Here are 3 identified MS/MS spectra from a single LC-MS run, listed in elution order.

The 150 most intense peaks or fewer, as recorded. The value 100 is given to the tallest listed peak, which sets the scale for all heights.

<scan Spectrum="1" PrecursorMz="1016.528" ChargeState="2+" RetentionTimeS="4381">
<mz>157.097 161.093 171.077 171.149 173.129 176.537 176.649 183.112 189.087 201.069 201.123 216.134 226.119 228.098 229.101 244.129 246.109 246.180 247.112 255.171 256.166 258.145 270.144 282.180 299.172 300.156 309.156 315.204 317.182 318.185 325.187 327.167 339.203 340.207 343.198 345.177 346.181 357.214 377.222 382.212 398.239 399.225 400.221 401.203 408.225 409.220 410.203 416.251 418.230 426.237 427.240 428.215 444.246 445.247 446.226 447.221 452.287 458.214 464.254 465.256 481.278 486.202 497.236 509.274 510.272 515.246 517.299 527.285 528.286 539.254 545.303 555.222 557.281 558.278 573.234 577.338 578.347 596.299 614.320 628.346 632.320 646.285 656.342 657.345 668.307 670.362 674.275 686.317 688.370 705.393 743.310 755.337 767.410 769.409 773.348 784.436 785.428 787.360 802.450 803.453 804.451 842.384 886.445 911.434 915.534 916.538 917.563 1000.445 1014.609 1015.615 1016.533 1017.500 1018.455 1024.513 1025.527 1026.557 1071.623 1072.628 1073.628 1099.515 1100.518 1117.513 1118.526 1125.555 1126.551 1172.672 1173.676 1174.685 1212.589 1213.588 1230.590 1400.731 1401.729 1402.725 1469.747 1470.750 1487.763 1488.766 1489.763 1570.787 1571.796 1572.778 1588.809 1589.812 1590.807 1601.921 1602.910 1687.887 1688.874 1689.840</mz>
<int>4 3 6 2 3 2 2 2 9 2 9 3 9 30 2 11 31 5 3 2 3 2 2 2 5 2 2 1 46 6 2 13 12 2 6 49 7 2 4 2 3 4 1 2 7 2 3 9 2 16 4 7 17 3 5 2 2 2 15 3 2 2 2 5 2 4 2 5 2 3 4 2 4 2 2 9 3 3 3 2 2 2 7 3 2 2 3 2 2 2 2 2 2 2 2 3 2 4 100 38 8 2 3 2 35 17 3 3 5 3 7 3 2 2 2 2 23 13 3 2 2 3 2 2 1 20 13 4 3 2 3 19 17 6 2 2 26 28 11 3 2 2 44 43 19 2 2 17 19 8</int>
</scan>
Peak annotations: 246.180 is y2, 377.222 is y3, 464.254 is y4, 577.338 is y5, 705.393 is y6, 802.450 is y7, 915.534 is y8, 1014.609 is y9, 1071.623 is y10, 1172.672 is y11, 1400.731 is y12, 1487.763 is y13, 1588.809 is y14, 1687.887 is y15, 189.087 is b2, 246.109 is b3, 345.177 is b4, 444.246 is b5, 632.320 is b7, 1018.455 is b10, 1117.513 is b11, 688.370 is y6-NH3, 784.436 is y7-H2O, 785.428 is y7-NH3, 1469.747 is y13-H2O, 1570.787 is y14-H2O, 171.077 is b2-H2O, 228.098 is b3-H2O, 327.167 is b4-H2O, 426.237 is b5-H2O, 527.285 is b6-H2O, 614.320 is b7-H2O, 1000.445 is b10-H2O, 1099.515 is b11-H2O, 1212.589 is b12-H2O, 161.093 is a2, 317.182 is a4, 416.251 is a5, 1016.533 is p²⁺, 157.097 is internal-GV, 173.129 is internal-VT-CO, 183.112 is internal-VT-H2O, 201.123 is internal-VT, 226.119 is internal-PQ, 244.129 is internal-SGV, 256.166 is internal-GVV, 258.145 is internal-TGV, 339.203 is internal-LPQ, 343.198 is internal-SGVV, 357.214 is internal-GVVT, 452.287 is internal-LPQL, 486.202 is internal-C[+125.0477]TGV, 656.342 is internal-PQLSMV, 229.101 is b3-H2O M+1, 247.112 is b3 M+1, 318.185 is a4 M+1, 340.207 is internal-LPQ M+1, 346.181 is b4 M+1, 427.240 is b5-H2O M+1, 445.247 is b5 M+1, 465.256 is y4 M+1, 528.286 is b6-H2O M+1, 578.347 is y5 M+1, 657.345 is internal-PQLSMV M+1, 803.453 is y7 M+1, 804.451 is y7 M+2, 916.538 is y8 M+1, 1015.615 is y9 M+1, 1072.628 is y10 M+1, 1073.628 is y10 M+2, 1100.518 is b11-H2O M+1, 1173.676 is y11 M+1, 1174.685 is y11 M+2, 1213.588 is b12-H2O M+1, 1401.729 is y12 M+1, 1402.725 is y12 M+2, 1470.750 is y13-H2O M+1, 1488.766 is y13 M+1, 1489.763 is y13 M+2, 1571.796 is y14-H2O M+1, 1589.812 is y14 M+1, 1590.807 is y14 M+2
Top hit: TSGVVTSC[+125.0477]TGVLPQLSMVK
Confidence: 0.90
Organism: Homo sapiens

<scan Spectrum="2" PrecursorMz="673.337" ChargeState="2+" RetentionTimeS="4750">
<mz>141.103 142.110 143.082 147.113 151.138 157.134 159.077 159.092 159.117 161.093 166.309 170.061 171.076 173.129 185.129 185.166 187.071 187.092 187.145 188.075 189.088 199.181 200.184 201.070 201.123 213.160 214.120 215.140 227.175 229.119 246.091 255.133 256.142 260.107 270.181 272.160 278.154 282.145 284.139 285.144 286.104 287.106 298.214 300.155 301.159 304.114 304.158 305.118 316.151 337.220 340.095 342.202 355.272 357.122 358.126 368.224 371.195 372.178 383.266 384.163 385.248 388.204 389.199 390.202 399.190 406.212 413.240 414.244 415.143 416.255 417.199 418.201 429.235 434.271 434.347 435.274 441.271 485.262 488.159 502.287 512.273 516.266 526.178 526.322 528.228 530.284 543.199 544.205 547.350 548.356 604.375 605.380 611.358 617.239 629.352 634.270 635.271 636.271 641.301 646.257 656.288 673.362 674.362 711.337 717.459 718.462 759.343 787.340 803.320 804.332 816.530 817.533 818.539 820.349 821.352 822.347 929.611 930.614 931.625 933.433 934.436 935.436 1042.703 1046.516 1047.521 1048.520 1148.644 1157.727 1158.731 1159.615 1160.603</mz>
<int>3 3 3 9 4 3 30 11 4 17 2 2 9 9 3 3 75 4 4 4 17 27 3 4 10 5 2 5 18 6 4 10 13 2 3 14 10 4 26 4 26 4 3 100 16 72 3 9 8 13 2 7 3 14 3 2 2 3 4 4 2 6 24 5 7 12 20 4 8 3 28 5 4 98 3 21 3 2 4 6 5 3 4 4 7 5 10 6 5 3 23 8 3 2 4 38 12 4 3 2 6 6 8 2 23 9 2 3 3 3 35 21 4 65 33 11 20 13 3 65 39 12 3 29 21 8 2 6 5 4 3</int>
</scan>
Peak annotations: 147.113 is y1, 278.154 is y2, 406.212 is y3, 634.270 is y4, 820.349 is y5, 933.433 is y6, 1046.516 is y7, 187.071 is b2, 300.155 is b3, 413.240 is b4, 526.322 is b5, 388.204 is y3-H2O, 617.239 is y4-NH3, 803.320 is y5-NH3, 282.145 is b3-H2O, 159.077 is a2, 272.160 is a3, 385.248 is a4, 298.214 is internal-ALL, 528.228 is internal-LWC[+125.0477], 543.199 is internal-WC[+125.0477]Q, 656.288 is internal-LWC[+125.0477]Q, 159.092 is imm(W), 188.075 is b2 M+1, 301.159 is b3 M+1, 414.244 is b4 M+1, 544.205 is internal-WC[+125.0477]Q M+1, 635.271 is y4 M+1, 636.271 is y4 M+2, 821.352 is y5 M+1, 934.436 is y6 M+1, 935.436 is y6 M+2, 1047.521 is y7 M+1, 1048.520 is y7 M+2
Top hit: DALLLWC[+125.0477]QMK
Confidence: 0.90

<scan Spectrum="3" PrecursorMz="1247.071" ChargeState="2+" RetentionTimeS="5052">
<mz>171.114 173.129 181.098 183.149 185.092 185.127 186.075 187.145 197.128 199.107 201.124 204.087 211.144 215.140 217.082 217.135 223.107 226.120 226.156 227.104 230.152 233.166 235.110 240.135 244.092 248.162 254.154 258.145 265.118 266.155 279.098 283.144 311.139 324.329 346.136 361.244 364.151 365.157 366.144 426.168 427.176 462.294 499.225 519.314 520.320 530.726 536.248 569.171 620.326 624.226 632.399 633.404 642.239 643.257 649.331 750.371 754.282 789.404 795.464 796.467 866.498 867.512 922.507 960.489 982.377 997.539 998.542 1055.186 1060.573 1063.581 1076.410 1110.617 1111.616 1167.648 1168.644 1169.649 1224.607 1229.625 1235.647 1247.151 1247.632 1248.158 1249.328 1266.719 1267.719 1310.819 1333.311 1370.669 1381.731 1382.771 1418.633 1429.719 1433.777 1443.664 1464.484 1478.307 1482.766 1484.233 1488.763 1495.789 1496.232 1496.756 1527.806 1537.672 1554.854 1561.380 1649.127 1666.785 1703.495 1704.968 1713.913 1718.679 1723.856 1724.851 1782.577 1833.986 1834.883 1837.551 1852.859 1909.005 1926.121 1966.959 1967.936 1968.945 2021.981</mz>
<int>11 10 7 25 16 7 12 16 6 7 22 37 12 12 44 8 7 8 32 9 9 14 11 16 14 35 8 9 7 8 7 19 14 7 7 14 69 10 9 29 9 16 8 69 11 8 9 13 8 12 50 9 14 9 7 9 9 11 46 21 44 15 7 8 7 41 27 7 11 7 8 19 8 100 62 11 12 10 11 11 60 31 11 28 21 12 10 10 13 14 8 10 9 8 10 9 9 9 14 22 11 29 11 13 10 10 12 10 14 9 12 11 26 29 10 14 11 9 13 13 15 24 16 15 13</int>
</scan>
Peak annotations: 248.162 is y2, 361.244 is y3, 462.294 is y4, 519.314 is y5, 632.399 is y6, 795.464 is y7, 866.498 is y8, 997.539 is y9, 1110.617 is y10, 1167.648 is y11, 1266.719 is y12, 1381.731 is y13, 1495.789 is y14, 1723.856 is y15, 217.082 is b2, 364.151 is b3, 642.239 is b5, 230.152 is y2-H2O, 1834.883 is y16-NH3, 346.136 is b3-H2O, 624.226 is b5-H2O, 171.114 is internal-GL, 187.145 is internal-TI-CO, 197.128 is internal-TI-H2O, 215.140 is internal-TI, 235.110 is internal-AY, 244.092 is internal-DQ, 279.098 is internal-YD, 283.144 is internal-FY-CO, 311.139 is internal-FY, 426.168 is internal-DFY, 365.157 is b3 M+1, 520.320 is y5 M+1, 633.404 is y6 M+1, 796.467 is y7 M+1, 998.542 is y9 M+1, 1111.616 is y10 M+1, 1168.644 is y11 M+1, 1169.649 is y11 M+2, 1267.719 is y12 M+1, 1724.851 is y15 M+1
Top hit: TDFYDQC[+125.0477]NDVGLMAYLGTITK
Confidence: 0.90
Organism: Homo sapiens

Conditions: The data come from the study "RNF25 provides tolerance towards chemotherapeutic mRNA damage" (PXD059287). The analysed material came from Homo sapiens. Experimental condition: strain: HAP1; material: cells; dose: 5 µM; time: 4 hours; extract: diGly (ubiquitin remnant) peptide enrichment. Proteins were subjected to digestion with trypsin. Data were collected with HCD fragmentation on Q Exactive Plus.